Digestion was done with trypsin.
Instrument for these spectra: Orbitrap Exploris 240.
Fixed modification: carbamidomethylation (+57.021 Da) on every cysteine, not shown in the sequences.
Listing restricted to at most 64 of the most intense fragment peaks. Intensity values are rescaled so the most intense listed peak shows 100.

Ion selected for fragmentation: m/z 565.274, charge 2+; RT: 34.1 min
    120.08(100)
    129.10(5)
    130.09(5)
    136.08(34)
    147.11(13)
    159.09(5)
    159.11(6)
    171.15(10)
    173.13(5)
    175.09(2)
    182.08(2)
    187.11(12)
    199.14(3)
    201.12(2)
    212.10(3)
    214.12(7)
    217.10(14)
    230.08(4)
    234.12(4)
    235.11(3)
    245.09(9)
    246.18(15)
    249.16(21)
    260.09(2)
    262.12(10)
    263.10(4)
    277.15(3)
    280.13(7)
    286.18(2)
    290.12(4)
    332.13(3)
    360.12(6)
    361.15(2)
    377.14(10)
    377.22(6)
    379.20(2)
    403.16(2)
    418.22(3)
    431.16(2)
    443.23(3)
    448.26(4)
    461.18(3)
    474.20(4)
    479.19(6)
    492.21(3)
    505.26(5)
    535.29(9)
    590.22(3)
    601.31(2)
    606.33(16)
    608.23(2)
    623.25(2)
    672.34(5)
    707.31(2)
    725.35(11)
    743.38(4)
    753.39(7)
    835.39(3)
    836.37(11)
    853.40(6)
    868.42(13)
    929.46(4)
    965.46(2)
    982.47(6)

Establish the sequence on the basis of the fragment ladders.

Converting the precursor at m/z 565.274 (2+) to neutral mass gives 1128.533 Da.

y ladder, starting at 19.018 for water plus a proton, read from the C-terminus:
y1 147.11: +128.09 = K
y2 246.18: +99.07 = V
y3 377.22: +131.04 = M
y4 448.26: +71.04 = A
y5 535.29: +87.03 = S
y6 606.33: +71.04 = A
y7 753.39: +147.06 = F
y8 868.42: +115.03 = D
y9 982.47: +114.05 = N
Delta mass, final y ion to intact peptide (MH+): 147.07 = F

In the b series, reading runs from the N-terminus and begins at a proton (1.007):
b2 262.12: +261.11 = a gap that may be F + N (this step gives no order)
b3 377.14: +115.02 = D

Assigned peptide FNDFASAMVK, theoretical mass 1128.527 Da.

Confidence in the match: 99%
Annotation:
- imm(F), 120.08
- y1-H2O, 129.10
- y1-NH3, 130.09
- y1, 147.11
- ND internal, 230.08
- a2, 234.12
- DF-CO internal, 235.11
- b2-NH3, 245.09
- y2, 246.18
- b2, 262.12
- DF internal, 263.10
- SAM internal, 290.12
- b3-NH3, 360.12
- ASAM internal, 361.15
- b3, 377.14
- y3, 377.22
- y4, 448.26
- y5, 535.29
- y6, 606.33
- y7, 753.39
- y8, 868.42
- y9, 982.47